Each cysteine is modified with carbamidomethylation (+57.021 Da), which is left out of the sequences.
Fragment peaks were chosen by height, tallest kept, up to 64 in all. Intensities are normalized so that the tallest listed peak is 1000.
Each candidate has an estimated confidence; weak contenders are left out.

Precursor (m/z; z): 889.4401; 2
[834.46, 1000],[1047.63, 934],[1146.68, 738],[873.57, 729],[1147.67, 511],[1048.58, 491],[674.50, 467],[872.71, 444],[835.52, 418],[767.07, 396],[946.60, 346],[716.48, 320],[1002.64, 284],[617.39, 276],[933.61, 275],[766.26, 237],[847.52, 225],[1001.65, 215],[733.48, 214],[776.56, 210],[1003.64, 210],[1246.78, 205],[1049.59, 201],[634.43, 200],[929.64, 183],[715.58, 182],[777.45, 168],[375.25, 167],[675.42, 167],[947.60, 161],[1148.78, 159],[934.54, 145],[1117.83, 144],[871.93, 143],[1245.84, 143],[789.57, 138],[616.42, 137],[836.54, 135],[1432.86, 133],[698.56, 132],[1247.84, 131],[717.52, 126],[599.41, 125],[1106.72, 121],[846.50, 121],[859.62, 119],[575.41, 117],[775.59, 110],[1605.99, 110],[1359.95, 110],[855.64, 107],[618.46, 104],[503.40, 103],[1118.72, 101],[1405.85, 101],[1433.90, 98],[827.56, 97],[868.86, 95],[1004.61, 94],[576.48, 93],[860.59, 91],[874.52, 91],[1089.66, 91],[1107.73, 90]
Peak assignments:
m/z 1246.78: y10
m/z 1117.83: y9
m/z 1247.84: y10 M+1
m/z 1118.72: y9 M+1
Peptide: RMEDETQKELETLR
Confidence in the match: 60%
Alternative assignments: none
Observed mass: 1776.866 Da

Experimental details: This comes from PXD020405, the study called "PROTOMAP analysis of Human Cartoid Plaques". Sample origin: Homo sapiens. Conditions of this sample: material: carotid atherosclerotic plaque tissue; clinical group: carotid atherosclerosis; method: SDS-PAGE in-gel tryptic digest, label-free LC-MS/MS; fraction: gel band 22. The enzyme used for digestion was trypsin. Frag. method: CID. MS2 resolution: low (0.5 m/z tolerance).